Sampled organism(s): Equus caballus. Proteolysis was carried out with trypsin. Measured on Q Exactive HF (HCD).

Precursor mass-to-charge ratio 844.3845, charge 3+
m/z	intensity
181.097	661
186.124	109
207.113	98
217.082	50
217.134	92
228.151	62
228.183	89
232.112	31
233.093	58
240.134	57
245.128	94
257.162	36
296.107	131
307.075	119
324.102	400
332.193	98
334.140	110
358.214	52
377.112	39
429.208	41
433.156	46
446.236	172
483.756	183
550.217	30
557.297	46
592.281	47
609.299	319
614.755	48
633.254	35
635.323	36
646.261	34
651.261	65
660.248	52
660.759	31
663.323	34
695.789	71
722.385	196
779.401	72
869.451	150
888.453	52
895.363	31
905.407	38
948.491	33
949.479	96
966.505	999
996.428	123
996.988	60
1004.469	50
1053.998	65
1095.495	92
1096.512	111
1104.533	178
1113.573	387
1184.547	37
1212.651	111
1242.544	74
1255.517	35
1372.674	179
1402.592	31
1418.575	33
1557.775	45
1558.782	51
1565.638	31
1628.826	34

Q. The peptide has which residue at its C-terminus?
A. The residue is lysine (K).

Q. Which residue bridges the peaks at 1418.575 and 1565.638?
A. The gap is 147.063, which matches phenylalanine (F), residue mass 147.068.

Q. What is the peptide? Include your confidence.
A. YC(+57.02)TDTDFAK(+57.02)C(+57.02)VFPFIYNGQK [90%]

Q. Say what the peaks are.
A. 332.193 (y3), 446.236 (y4), 609.299 (y5), 722.385 (y6), 869.451 (y7), 966.505 (y8), 483.756 (y8^2+), 1113.573 (y9), 557.297 (y9^2+), 1212.651 (y10), 1372.674 (y11), 1557.775 (y12), 779.401 (y12^2+), 1628.826 (y13), 888.453 (y14^2+), 1053.998 (y17^2+), 1104.533 (y18^2+), 1184.547 (y19^2+), 324.102 (b2), 1418.575 (b11), 1565.638 (b12), 257.162 (y2-H2O), 429.208 (y4-NH3), 949.479 (y8-NH3), 296.107 (a2), 217.082 (int. TD), 217.134 (int. FP-CO), 245.128 (int. FP), 334.140 (int. DFA), 358.214 (int. PFI), 377.112 (int. C(+57.02)TD), 433.156 (int. TDTD), 635.323 (int. PFIYN), 1558.782 (y12 isotope)